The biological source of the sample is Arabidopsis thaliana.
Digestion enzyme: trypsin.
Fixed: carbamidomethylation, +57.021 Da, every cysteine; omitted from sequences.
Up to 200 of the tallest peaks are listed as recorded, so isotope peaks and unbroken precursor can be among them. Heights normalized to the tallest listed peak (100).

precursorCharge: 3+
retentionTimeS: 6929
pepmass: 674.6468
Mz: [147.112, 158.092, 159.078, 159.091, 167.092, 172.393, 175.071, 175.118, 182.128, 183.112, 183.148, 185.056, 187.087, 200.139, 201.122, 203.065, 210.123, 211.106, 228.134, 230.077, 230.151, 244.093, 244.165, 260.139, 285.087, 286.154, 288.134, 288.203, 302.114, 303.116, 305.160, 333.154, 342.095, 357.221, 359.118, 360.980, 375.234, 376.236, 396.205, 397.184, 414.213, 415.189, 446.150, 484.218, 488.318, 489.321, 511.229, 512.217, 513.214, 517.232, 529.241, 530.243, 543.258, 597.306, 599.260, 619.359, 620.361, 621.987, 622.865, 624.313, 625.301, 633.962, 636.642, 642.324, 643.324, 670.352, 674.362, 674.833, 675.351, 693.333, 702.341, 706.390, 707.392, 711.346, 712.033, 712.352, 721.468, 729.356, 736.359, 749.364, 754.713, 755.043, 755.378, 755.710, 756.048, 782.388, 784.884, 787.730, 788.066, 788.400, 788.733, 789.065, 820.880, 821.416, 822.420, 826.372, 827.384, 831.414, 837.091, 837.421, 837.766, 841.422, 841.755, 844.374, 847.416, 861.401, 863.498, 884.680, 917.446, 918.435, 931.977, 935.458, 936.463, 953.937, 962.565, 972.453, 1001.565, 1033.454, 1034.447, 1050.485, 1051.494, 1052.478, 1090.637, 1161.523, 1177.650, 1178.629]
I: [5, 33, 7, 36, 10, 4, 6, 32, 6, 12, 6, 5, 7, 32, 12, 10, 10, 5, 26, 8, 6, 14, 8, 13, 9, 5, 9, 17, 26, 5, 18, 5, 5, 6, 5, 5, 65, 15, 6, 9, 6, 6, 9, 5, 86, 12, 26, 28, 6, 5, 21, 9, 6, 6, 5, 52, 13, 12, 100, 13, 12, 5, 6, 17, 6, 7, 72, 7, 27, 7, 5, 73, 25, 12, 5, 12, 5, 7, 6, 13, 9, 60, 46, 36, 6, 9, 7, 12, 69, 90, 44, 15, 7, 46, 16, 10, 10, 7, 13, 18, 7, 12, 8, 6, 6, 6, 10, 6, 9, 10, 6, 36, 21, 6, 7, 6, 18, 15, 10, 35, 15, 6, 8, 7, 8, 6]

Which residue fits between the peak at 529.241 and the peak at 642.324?
The gap is 113.083, which matches leucine or isoleucine (L/I), residue mass 113.084.

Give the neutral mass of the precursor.
2020.919 Da, found by subtracting 1.00728 from the m/z and multiplying the difference by 3.

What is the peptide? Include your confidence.
QVWDLSDQDNDSMLSLR, probability 99%

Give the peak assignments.
175.118 y1; 288.203 y2; 375.234 y3; 488.318 y4; 619.359 y5; 706.390 y6; 821.416 y7; 935.458 y8; 1050.485 y9; 228.134 b2; 414.213 b3; 529.241 b4; 642.324 b5; 729.356 b6; 844.374 b7; 158.092 y1-NH3; 357.221 y3-H2O; 917.446 y8-H2O; 918.435 y8-NH3; 1033.454 y9-NH3; 517.232 y9-NH3++; 1161.523 y10-NH3; 210.123 b2-H2O; 211.106 b2-NH3; 396.205 b3-H2O; 397.184 b3-NH3; 511.229 b4-H2O; 512.217 b4-NH3; 624.313 b5-H2O; 625.301 b5-NH3; 711.346 b6-H2O; 826.372 b7-H2O; 200.139 a2; 175.071 int. SD-CO; 183.112 int. LS-H2O; 185.056 int. SD-H2O; 201.122 int. LS; 203.065 int. SD; 230.077 int. DN; 244.093 int. DQ; 286.154 int. VW; 302.114 int. WD; 359.118 int. DQD; 446.150 int. SDQD; 159.091 immonium W; 303.116 int. WD 13C; 376.236 y3 13C; 489.321 y4 13C; 530.243 b4 13C; 620.361 y5 13C; 643.324 b5 13C; 707.392 y6 13C; 822.420 y7 13C; 936.463 y8 13C; 1051.494 y9 13C

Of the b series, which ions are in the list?
b2, b3, b4, b5, b6 and b7.